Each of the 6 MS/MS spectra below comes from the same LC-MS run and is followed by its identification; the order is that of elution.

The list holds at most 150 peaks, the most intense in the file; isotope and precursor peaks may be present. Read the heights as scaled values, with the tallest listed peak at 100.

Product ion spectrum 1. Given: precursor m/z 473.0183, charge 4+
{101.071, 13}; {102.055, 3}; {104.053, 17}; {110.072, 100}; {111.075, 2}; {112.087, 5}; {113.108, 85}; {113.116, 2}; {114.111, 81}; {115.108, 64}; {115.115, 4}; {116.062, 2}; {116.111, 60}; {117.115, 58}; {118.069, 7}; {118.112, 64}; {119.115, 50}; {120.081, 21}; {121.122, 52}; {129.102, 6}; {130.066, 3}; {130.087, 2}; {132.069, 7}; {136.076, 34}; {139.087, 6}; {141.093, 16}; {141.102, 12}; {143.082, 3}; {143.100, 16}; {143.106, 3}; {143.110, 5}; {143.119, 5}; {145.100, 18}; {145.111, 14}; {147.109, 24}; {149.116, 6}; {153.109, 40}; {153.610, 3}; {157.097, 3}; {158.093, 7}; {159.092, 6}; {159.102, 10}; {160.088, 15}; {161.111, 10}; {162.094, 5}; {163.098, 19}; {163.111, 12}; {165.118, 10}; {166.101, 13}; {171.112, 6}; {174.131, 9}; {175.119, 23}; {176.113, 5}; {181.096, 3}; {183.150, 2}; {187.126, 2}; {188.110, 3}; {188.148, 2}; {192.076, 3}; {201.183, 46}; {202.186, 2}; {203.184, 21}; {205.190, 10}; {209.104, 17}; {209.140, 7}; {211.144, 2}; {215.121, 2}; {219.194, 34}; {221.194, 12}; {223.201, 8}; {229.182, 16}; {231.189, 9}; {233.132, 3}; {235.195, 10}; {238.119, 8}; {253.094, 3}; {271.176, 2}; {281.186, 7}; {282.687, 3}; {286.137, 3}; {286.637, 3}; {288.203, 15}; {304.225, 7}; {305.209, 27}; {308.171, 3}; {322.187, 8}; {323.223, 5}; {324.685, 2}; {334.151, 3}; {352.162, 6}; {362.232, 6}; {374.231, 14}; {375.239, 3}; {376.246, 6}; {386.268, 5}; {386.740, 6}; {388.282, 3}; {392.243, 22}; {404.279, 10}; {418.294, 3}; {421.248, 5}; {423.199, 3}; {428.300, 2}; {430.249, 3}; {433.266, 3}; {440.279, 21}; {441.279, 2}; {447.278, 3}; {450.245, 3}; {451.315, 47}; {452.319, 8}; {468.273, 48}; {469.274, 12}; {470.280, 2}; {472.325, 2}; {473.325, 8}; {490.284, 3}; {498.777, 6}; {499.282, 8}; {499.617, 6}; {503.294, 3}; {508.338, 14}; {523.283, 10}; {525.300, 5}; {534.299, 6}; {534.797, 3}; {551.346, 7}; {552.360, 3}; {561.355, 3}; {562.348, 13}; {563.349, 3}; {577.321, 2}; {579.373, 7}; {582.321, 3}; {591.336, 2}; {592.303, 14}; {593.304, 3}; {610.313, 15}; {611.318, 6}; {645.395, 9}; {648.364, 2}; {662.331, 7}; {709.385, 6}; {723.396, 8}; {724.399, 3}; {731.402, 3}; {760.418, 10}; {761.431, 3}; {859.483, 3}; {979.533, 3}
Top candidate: (+304.21)-SMSVIAHVDHGK(+304.21)
Estimated confidence: 0.99
Mods: an iTRAQ 8-plex tag on the N-terminus and an iTRAQ 8-plex tag on K12
Theoretical neutral mass: 1888.0450 Da
Explained intensity: 48%
Measured neutral mass: 1888.044 Da
Peak identities: 104.053 imm(M) | 110.072 imm(H) | 111.075 imm(H) isotope | 113.108 tag reporter | 113.116 tag reporter | 114.111 tag reporter | 115.108 tag reporter | 115.115 tag reporter | 116.111 tag reporter | 117.115 tag reporter | 118.112 tag reporter | 119.115 tag reporter | 121.122 tag reporter | 305.209 tag ion | 308.171 internal AHV | 322.187 internal IAH | 352.162 internal HVD | 392.243 b1 | 421.248 y5-18^2 | 423.199 internal AHVD | 430.249 y5^2 | 451.315 y1 | 452.319 y1 isotope | 498.777 y6^2 | 508.338 y2 | 523.283 b2 | 534.299 y7^2 | 534.797 y7^2 isotope | 582.321 a3 | 592.303 b3-18 | 593.304 b3-18 isotope | 610.313 b3 | 611.318 b3 isotope | 645.395 y3 | 709.385 b4 | 760.418 y4 | 859.483 y5 | 979.533 y6-17

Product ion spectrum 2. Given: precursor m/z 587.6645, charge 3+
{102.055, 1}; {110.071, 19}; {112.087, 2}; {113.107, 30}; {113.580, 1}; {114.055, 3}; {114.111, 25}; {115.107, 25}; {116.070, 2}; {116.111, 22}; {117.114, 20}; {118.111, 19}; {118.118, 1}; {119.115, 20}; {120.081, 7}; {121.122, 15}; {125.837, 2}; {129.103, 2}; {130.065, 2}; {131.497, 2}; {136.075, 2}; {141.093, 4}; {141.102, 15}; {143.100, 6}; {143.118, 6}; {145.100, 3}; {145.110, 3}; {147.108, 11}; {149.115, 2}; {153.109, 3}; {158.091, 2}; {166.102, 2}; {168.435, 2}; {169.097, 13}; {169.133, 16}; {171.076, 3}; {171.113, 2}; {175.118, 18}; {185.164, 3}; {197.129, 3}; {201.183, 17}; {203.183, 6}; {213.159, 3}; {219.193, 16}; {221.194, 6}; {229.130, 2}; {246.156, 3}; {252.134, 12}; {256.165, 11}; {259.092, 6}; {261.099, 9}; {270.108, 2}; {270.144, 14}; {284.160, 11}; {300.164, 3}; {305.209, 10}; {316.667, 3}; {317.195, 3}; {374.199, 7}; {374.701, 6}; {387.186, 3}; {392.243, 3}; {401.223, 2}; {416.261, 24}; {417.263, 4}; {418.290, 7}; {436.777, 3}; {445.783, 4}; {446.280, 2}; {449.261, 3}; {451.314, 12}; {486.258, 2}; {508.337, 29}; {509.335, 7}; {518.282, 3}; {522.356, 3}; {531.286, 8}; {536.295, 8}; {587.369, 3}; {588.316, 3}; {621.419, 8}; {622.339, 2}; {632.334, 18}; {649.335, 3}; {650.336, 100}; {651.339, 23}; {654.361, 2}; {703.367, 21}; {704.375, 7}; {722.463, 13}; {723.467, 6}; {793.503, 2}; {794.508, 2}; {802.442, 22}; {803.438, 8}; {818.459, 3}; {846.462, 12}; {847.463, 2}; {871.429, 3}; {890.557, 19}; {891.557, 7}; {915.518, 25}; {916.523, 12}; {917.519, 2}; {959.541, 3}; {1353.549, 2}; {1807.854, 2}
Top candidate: (+304.21)-SGSNPVLVATDVAAR
Estimated confidence: 0.99
Mods: an iTRAQ 8-plex tag on the N-terminus
Theoretical neutral mass: 1759.9735 Da
Explained intensity: 59%
From protein: RNA helicase (PCOR1329_LOCUS44222, A0ABN9U1S2)
Measured neutral mass: 1759.972 Da
Peak identities: 112.087 imm(R-17) | 113.107 tag reporter | 114.111 tag reporter | 115.107 tag reporter | 116.111 tag reporter | 117.114 tag reporter | 118.111 tag reporter | 118.118 tag reporter | 119.115 tag reporter | 121.122 tag reporter | 143.118 internal VA-28 | 158.091 y1-17 | 169.133 internal PV-28 | 171.113 internal VA | 175.118 y1 | 185.164 internal VL-28 | 197.129 internal PV | 213.159 internal VL | 229.130 y2-17 | 246.156 y2 | 300.164 y3-17 | 305.209 tag ion | 316.667 y6^2 | 317.195 y3 | 387.186 internal VATD | 392.243 b1 | 416.261 y4 | 417.263 y4 isotope | 449.261 b2 | 518.282 b3-18 | 531.286 y5 | 536.295 b3 | 622.339 a4 | 632.334 y6 | 650.336 b4 | 651.339 b4 isotope | 703.367 y7 | 704.375 y7 isotope | 802.442 y8 | 818.459 a6 | 846.462 b6 | 847.463 b6 isotope | 915.518 y9 | 916.523 y9 isotope | 917.519 y9 2nd isotope | 959.541 b7

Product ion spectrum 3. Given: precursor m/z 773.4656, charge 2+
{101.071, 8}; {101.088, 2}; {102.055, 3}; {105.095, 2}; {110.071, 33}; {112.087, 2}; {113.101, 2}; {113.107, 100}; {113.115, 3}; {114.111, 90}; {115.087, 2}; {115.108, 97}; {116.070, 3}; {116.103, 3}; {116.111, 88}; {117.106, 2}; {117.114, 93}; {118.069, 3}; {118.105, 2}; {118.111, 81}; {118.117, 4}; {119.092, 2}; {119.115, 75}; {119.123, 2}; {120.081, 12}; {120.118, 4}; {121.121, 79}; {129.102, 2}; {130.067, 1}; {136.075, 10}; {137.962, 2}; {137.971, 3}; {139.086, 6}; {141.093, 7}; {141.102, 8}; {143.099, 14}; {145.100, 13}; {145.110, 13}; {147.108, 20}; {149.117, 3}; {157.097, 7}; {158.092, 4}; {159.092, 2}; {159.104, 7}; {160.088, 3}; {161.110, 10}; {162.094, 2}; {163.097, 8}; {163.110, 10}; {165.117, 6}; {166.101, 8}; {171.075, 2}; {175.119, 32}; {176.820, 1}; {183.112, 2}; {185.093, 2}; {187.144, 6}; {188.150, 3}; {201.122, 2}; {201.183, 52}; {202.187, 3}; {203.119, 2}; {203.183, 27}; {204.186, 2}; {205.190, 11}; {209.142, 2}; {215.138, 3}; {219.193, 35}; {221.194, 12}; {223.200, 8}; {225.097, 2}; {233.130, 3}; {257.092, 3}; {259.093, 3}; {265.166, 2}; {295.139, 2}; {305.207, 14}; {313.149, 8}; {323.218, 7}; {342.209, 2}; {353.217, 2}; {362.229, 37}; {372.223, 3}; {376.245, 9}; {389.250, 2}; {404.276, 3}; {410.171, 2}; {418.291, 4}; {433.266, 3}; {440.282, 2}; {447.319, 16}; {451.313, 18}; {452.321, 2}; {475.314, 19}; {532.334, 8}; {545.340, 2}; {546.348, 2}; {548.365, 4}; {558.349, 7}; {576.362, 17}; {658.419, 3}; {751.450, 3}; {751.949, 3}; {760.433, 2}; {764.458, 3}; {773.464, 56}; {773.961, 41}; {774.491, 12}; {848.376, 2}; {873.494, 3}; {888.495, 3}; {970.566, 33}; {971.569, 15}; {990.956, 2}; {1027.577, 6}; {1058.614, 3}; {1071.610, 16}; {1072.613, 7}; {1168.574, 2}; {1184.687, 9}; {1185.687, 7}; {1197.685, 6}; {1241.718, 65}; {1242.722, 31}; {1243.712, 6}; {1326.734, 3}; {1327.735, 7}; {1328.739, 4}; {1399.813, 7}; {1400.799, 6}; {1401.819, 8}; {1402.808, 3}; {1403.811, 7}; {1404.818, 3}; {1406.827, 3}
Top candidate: (+304.21)-GLTPSQIGVTLR
Estimated confidence: 0.99
Mods: an iTRAQ 8-plex tag on the N-terminus
Theoretical neutral mass: 1544.9193 Da
Explained intensity: 67%
Measured neutral mass: 1544.917 Da
Peak identities: 101.071 imm(Q) | 112.087 imm(R-17) | 113.101 tag reporter | 113.107 tag reporter | 113.115 tag reporter | 114.111 tag reporter | 115.108 tag reporter | 116.103 tag reporter | 116.111 tag reporter | 117.106 tag reporter | 117.114 tag reporter | 118.105 tag reporter | 118.111 tag reporter | 118.117 tag reporter | 119.115 tag reporter | 120.118 tag reporter | 121.121 tag reporter | 158.092 y1-17 | 175.119 y1 | 295.139 internal PSQ-18 | 313.149 internal PSQ | 362.229 b1 | 372.223 y3-17 | 389.250 y3 | 447.319 a2 | 475.314 b2 | 545.340 y5 | 548.365 a3 | 558.349 b3-18 | 576.362 b3 | 658.419 y6 | 760.433 b5 | 764.458 p-18^2 | 773.464 p^2 | 773.961 p^2 isotope | 873.494 y8 | 888.495 b6 | 970.566 y9 | 971.569 y9 isotope | 1058.614 b8 | 1071.610 y10 | 1072.613 y10 isotope | 1184.687 y11 | 1185.687 y11 isotope | 1241.718 b10-17 | 1242.722 b10-17 isotope

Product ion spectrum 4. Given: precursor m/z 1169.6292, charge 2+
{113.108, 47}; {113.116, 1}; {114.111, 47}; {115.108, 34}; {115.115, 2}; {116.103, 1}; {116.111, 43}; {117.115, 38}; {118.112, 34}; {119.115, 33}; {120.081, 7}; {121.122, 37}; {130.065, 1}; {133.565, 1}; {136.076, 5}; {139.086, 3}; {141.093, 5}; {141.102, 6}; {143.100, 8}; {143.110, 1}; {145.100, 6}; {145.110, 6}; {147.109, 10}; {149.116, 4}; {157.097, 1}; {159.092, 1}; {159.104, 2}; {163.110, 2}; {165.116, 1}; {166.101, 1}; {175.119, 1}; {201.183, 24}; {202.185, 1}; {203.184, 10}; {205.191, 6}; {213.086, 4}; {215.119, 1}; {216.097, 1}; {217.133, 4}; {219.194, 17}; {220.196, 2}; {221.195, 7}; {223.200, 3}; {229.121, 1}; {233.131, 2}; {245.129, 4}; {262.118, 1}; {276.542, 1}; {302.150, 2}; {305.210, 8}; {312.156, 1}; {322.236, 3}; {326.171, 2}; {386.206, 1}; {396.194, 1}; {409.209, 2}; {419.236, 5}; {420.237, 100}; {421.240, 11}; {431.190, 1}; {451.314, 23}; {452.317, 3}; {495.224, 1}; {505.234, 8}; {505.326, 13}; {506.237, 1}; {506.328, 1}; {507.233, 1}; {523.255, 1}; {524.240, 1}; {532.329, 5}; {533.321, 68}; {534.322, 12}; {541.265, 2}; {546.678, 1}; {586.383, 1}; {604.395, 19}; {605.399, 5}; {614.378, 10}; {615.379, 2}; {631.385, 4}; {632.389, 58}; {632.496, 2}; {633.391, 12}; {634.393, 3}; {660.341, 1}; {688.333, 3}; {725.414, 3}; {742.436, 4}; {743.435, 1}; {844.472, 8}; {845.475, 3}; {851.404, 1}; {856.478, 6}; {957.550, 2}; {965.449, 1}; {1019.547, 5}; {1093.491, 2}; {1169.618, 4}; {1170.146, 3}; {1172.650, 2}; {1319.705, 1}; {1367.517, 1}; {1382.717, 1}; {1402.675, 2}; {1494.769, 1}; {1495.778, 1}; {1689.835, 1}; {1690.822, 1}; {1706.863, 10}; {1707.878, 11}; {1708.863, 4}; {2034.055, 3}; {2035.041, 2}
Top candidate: (+304.21)-DLVPDLTNFYNQYK(+304.21)
Estimated confidence: 0.99
Mods: an iTRAQ 8-plex tag on the N-terminus and an iTRAQ 8-plex tag on K14
Theoretical neutral mass: 2337.2466 Da
Explained intensity: 77%
From protein: Succinate dehydrogenase [ubiquinone] iron-sulfur subunit, mitochondrial (PCOR1329_LOCUS48411, A0ABN9UGU4)
Measured neutral mass: 2337.244 Da
Peak identities: 113.108 tag reporter | 113.116 tag reporter | 114.111 tag reporter | 115.108 tag reporter | 115.115 tag reporter | 116.103 tag reporter | 116.111 tag reporter | 117.115 tag reporter | 118.112 tag reporter | 119.115 tag reporter | 121.122 tag reporter | 136.076 imm(Y) | 213.086 internal PD | 216.097 internal TN | 262.118 internal NF | 305.210 tag ion | 312.156 internal VPD | 326.171 internal PDL | 420.237 b1 | 421.240 b1 isotope | 451.314 y1 | 452.317 y1 isotope | 505.326 a2 | 506.328 a2 isotope | 533.321 b2 | 534.322 b2 isotope | 604.395 a3 | 605.399 a3 isotope | 614.378 y2 | 615.379 y2 isotope | 632.389 b3 | 633.391 b3 isotope | 634.393 b3 2nd isotope | 725.414 y3-17 | 742.436 y3 | 743.435 y3 isotope | 844.472 b5 | 845.475 b5 isotope | 856.478 y4 | 957.550 b6 | 1019.547 y5 | 1169.618 p^2 | 1172.650 b8 | 1319.705 b9 | 1494.769 y9 | 1495.778 y9 isotope | 1689.835 y11-17 | 1706.863 y11 | 1707.878 y11 isotope

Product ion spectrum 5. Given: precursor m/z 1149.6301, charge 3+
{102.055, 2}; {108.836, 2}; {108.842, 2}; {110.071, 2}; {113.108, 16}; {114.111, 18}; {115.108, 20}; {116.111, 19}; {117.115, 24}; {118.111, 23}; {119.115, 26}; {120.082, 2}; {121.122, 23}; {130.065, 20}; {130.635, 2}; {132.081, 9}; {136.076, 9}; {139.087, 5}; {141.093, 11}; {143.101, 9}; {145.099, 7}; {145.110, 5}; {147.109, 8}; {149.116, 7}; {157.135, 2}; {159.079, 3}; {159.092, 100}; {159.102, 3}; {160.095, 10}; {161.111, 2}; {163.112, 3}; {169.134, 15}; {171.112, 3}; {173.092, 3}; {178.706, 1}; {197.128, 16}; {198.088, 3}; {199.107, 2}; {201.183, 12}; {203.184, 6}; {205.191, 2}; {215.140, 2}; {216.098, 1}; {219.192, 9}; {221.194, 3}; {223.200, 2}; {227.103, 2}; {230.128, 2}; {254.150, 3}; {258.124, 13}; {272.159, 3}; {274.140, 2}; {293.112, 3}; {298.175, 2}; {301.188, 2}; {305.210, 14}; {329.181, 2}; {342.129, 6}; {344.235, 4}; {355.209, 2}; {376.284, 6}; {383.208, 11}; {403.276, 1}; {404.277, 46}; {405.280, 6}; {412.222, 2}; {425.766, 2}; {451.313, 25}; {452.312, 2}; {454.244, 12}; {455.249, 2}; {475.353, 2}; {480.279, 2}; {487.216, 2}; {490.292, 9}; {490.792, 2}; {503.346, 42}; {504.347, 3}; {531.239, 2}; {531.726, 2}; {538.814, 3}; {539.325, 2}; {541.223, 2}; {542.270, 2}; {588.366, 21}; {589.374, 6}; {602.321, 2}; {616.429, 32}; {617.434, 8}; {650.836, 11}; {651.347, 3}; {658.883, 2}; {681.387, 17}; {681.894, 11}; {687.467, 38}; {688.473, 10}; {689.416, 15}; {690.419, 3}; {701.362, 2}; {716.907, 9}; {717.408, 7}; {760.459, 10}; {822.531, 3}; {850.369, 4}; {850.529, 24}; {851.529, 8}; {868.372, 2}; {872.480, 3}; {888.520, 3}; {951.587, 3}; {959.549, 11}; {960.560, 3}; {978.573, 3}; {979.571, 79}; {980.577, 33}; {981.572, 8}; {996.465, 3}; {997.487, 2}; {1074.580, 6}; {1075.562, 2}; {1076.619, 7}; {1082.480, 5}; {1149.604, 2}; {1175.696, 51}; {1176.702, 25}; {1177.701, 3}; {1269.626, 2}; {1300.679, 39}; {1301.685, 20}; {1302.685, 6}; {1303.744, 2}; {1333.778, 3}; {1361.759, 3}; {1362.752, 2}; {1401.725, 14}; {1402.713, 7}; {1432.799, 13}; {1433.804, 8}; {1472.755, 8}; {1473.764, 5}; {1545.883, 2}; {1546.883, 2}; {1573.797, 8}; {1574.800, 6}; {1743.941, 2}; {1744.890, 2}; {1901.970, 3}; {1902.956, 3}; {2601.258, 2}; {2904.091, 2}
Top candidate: (+304.21)-VVLAYEPVWAIGTGLTATPEDAQATHK(+304.21)
Estimated confidence: 0.95
Mods: an iTRAQ 8-plex tag on the N-terminus and an iTRAQ 8-plex tag on K27
Theoretical neutral mass: 3445.8707 Da
Explained intensity: 80%
Measured neutral mass: 3445.868 Da
Peak identities: 102.055 imm(E) | 110.071 imm(H) | 113.108 tag reporter | 114.111 tag reporter | 115.108 tag reporter | 116.111 tag reporter | 117.115 tag reporter | 118.111 tag reporter | 119.115 tag reporter | 121.122 tag reporter | 136.076 imm(Y) | 159.092 imm(W) | 160.095 imm(W) isotope | 169.134 internal PV-28 | 171.112 internal IG | 173.092 internal TA | 197.128 internal PV | 198.088 internal GTG-18 | 199.107 internal TP | 216.098 internal GTG | 227.103 internal EP | 230.128 internal WA-28 | 254.150 internal IGT-18 | 258.124 internal WA | 272.159 internal IGT | 274.140 internal TAT | 293.112 internal YE | 305.210 tag ion | 329.181 internal IGTG | 342.129 internal PED | 376.284 a1 | 383.208 internal PVW | 404.277 b1 | 405.280 b1 isotope | 451.313 y1 | 454.244 internal PVWA | 455.249 internal PVWA isotope | 475.353 a2 | 480.279 y6^2 | 503.346 b2 | 504.347 b2 isotope | 541.223 internal PEDAQ | 588.366 y2 | 589.374 y2 isotope | 602.321 y8^2 | 616.429 b3 | 617.434 b3 isotope | 650.836 y9^2 | 687.467 b4 | 688.473 b4 isotope | 689.416 y3 | 690.419 y3 isotope | 701.362 y10^2 | 760.459 y4 | 822.531 a5 | 850.529 b5 | 851.529 b5 isotope | 888.520 y5 | 959.549 y6 | 960.560 y6 isotope | 979.571 b6 | 980.577 b6 isotope | 981.572 b6 2nd isotope | 1074.580 y7 | 1076.619 b7 | 1175.696 b8 | 1176.702 b8 isotope | 1177.701 b8 2nd isotope | 1300.679 y9 | 1301.685 y9 isotope | 1302.685 y9 2nd isotope | 1333.778 a9 | 1361.759 b9 | 1362.752 b9 isotope | 1401.725 y10 | 1432.799 b10 | 1433.804 b10 isotope | 1472.755 y11 | 1473.764 y11 isotope | 1545.883 b11 | 1546.883 b11 isotope | 1573.797 y12 | 1574.800 y12 isotope | 1743.941 y14 | 1901.970 y16

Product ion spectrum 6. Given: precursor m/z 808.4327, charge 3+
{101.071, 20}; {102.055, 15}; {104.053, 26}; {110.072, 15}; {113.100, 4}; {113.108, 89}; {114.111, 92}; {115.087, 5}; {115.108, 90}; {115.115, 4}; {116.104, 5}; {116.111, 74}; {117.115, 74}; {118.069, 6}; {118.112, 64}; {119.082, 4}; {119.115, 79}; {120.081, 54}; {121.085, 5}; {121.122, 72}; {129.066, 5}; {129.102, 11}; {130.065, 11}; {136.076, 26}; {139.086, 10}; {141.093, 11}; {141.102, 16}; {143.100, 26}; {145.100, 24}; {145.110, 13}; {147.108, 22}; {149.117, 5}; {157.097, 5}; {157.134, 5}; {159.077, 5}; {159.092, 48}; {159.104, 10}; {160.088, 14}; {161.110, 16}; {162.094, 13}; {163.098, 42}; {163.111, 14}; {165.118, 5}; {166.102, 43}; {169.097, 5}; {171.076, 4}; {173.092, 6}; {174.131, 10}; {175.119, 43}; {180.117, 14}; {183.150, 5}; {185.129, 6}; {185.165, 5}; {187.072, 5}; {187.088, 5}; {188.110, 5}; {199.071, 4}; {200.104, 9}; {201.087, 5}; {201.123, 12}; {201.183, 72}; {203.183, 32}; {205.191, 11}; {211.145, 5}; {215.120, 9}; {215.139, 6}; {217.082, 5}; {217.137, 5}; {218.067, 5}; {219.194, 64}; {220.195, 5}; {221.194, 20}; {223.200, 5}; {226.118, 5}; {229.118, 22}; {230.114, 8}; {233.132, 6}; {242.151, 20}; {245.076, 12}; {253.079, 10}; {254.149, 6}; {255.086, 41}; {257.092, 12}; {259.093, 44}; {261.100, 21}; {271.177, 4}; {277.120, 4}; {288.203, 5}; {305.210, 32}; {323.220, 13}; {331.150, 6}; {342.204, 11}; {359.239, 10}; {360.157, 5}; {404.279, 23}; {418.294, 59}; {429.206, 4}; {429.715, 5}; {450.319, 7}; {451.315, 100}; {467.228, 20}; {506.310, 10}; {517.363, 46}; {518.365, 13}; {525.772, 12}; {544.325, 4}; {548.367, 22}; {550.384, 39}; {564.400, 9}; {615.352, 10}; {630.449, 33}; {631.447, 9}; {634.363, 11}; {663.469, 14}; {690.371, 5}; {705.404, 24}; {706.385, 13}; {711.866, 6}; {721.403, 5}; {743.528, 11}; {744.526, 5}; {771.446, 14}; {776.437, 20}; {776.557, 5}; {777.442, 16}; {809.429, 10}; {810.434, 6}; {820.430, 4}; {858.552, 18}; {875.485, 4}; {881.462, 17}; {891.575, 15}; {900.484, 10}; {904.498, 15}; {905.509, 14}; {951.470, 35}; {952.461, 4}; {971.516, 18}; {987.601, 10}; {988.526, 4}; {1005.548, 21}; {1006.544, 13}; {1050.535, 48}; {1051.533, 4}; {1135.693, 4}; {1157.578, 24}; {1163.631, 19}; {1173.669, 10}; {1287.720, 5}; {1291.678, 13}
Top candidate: (+304.21)-LVILDEADNMTQAAQFALR
Estimated confidence: 0.99
Mods: an iTRAQ 8-plex tag on the N-terminus
Theoretical neutral mass: 2422.2833 Da
Explained intensity: 42%
From protein: AAA+ ATPase domain-containing protein (PCOR1329_LOCUS17130, A0ABN9R6F1)
Measured neutral mass: 2422.276 Da
Peak identities: 101.071 imm(Q) | 102.055 imm(E) | 104.053 imm(M) | 113.108 tag reporter | 114.111 tag reporter | 115.108 tag reporter | 115.115 tag reporter | 116.104 tag reporter | 116.111 tag reporter | 117.115 tag reporter | 118.112 tag reporter | 119.115 tag reporter | 121.122 tag reporter | 175.119 y1 | 271.177 y2-17 | 288.203 y2 | 305.210 tag ion | 359.239 y3 | 418.294 b1 | 506.310 y4 | 517.363 b2 | 518.365 b2 isotope | 630.449 b3 | 631.447 b3 isotope | 634.363 y5 | 705.404 y6 | 743.528 b4 | 744.526 b4 isotope | 776.437 y7 | 777.442 y7 isotope | 858.552 b5 | 904.498 y8 | 905.509 y8 isotope | 987.601 b6 | 988.526 y9-17 | 1005.548 y9 | 1006.544 y9 isotope | 1173.669 b8 | 1287.720 b9

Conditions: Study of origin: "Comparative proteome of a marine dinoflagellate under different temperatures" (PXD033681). The biological source of the sample is Prorocentrum donghaiense. The study asks how temperature changes the proteome of the marine dinoflagellate Prorocentrum donghaiense. Cultures were acclimated semi-continuously at 19, 22, 25 and 28 °C, and two biological replicates per temperature were combined in one iTRAQ 8-plex set that was fractionated before LC-MS/MS. Recorded for this sample: material: cells; medium: K medium in filtered seawater (30 psu); itraq mix: 19, 22, 25 and 28 °C, two biological replicates each. Proteolysis was carried out with trypsin. Note that the data were acquired on Q Exactive with HCD fragmentation.